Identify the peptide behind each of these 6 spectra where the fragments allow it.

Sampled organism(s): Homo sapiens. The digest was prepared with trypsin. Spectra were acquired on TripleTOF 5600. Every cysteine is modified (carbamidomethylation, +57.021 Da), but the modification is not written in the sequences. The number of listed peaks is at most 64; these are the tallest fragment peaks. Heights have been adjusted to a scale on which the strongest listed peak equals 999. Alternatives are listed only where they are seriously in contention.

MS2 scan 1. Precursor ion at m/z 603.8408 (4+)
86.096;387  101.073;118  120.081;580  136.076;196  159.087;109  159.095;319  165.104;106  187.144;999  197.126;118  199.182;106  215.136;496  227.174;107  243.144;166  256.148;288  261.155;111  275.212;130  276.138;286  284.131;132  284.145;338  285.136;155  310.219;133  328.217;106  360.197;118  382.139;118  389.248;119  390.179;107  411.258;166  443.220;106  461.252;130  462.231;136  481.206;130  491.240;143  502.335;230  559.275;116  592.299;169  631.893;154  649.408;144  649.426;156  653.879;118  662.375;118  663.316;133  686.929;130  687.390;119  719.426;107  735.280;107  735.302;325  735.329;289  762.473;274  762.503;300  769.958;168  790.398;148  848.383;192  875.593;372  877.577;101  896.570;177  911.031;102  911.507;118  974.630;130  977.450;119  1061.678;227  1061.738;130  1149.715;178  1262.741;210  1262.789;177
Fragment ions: 275.212 [y(2)]; 389.248 [y(3)]; 502.335 [y(4)]; 649.408 [y(5)]; 762.473 [y(6)]; 974.630 [y(8)]; 1061.678 [y(9)]; 1262.741 [y(11)]; 215.136 [b(2)]; 328.217 [b(3)]; 687.390 [y(12)-17^2]; 197.126 [b(2)-18]; 411.258 [b(4)-18]; 187.144 [a(2)]; 86.096 [immonium L/I]; 120.081 [immonium F]; 136.076 [immonium Y]
Likeliest peptide: TIITYPWFQNSSVILFLNKK
Estimated probability: 99%
Lower-ranked matches: none
Measured neutral mass: 2411.334 Da
Stretches of unproven order: T1-I2, T4-Q9, N10-S11, V13-I14

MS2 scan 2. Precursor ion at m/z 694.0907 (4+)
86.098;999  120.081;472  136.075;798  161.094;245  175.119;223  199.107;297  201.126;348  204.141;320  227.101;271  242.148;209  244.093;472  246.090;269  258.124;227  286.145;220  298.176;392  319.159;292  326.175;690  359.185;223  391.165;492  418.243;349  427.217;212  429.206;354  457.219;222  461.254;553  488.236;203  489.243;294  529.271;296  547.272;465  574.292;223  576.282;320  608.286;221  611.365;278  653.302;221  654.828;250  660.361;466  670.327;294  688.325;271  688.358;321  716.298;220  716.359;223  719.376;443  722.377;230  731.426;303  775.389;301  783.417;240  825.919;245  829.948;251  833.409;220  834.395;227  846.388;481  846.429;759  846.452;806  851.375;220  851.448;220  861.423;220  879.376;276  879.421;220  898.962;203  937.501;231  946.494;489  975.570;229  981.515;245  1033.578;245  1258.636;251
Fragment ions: 319.159 [y(3)]; 547.272 [y(5)]; 660.361 [y(6)]; 775.389 [y(7)]; 846.429 [y(8)]; 244.093 [b(2)]; 391.165 [b(3)]; 879.376 [b(7)]; 529.271 [y(5)-18]; 298.176 [VPT internal]; 326.175 [PEV internal]; 574.292 [PTVFE internal]; 86.098 [immonium L/I]; 120.081 [immonium F]; 136.075 [immonium Y]
Likeliest peptide: DQFPEVYVPTVFENYVADIEVDGK
Estimated probability: 90%
Lower-ranked matches: none
Source protein: Transforming protein RhoA (RHOA, P61586)
Measured neutral mass: 2772.334 Da
Stretches of unproven order: D1-Q2, P4-Y7, V8-V16, E20-V21, D22-K24

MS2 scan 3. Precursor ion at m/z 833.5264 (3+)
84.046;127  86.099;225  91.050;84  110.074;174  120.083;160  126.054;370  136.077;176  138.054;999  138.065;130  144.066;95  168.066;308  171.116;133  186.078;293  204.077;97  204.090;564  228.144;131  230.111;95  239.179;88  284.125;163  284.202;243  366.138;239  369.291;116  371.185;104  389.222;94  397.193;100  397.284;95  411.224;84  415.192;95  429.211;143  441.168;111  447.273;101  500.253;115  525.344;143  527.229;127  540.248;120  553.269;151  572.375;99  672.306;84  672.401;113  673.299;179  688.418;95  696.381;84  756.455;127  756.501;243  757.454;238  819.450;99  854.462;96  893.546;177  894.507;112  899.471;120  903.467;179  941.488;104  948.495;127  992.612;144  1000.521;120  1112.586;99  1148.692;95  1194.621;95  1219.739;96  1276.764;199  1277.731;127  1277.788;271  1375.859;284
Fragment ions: 284.202 [b(3)]; 1375.859 [b(14)]; 688.418 [b(14)^2]; 1148.692 [b(12)-17]; 84.046 [immonium Q-17]; 86.099 [immonium L/I]
Likeliest peptide: LLGRVTIAQGGVLPNIQAVLLPKK
Estimated probability: 60%
Lower-ranked matches: other (40%)
Measured neutral mass: 2497.557 Da

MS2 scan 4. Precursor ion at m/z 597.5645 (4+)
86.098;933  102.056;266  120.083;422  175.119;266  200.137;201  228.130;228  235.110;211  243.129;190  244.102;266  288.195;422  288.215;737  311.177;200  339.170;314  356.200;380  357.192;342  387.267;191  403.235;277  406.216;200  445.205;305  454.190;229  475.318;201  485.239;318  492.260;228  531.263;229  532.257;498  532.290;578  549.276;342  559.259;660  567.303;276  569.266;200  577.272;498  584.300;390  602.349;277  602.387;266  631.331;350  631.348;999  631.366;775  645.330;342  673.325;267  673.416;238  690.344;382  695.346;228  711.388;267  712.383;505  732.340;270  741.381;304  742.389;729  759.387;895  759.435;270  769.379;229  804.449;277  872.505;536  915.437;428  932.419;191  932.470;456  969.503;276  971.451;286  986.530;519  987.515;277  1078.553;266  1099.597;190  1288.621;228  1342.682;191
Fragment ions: 175.119 [y(1)]; 403.235 [y(3)]; 631.348 [y(5)]; 759.387 [y(6)]; 986.530 [y(8)]; 1099.597 [y(9)]; 1342.682 [y(11)]; 577.272 [b(5)]; 690.344 [b(6)]; 1288.621 [b(11)]; 741.381 [y(6)-18]; 969.503 [y(8)-17]; 559.259 [b(5)-18]; 673.325 [b(6)-17]; 915.437 [b(8)-17]; 235.110 [a(2)]; 485.239 [NQIE internal]; 86.098 [immonium L/I]; 102.056 [immonium E]; 120.083 [immonium F]
Likeliest peptide: FDNSLINQIENLNIQVEDIR
Estimated probability: 90%
Lower-ranked matches: none
Source protein: Lysyl oxidase homolog 2 (LOXL2, Q9Y4K0)
Measured neutral mass: 2386.229 Da
Stretches of unproven order: F1-L5, N7-I9, E10-N11, N13-I14, V16-E17, D18-I19

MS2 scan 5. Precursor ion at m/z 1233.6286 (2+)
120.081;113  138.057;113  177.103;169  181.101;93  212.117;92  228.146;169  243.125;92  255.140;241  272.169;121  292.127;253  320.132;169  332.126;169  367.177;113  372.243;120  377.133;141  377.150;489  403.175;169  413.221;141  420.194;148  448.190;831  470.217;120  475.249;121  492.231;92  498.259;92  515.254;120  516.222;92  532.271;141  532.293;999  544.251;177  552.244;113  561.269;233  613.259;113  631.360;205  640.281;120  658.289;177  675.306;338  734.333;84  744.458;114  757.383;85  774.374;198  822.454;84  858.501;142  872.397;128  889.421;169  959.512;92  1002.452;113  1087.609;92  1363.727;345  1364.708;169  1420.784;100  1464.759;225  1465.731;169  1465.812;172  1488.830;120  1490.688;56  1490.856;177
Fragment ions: nothing assigned
Likeliest peptide: none found
Measured neutral mass: 2465.243 Da

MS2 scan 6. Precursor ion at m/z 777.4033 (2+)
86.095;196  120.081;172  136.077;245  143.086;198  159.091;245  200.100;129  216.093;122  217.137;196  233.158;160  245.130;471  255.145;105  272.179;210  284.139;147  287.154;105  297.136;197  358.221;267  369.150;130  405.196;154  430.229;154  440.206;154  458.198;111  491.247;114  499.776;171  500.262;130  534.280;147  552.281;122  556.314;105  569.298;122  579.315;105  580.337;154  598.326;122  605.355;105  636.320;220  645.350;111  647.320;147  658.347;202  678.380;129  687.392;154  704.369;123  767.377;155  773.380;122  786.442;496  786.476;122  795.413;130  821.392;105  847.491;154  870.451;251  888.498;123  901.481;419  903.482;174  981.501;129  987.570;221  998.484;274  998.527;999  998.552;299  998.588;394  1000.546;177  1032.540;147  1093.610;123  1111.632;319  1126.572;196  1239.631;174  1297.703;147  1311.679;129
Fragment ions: 491.247 [y(4)]; 998.484 [y(8)]; 1126.572 [y(9)]; 556.314 [b(5)]; 86.095 [immonium L/I]; 120.081 [immonium F]
Likeliest peptide: KALDQFVNFSEQK
Estimated probability: 25%
Lower-ranked matches: other (75%)
Measured neutral mass: 1552.792 Da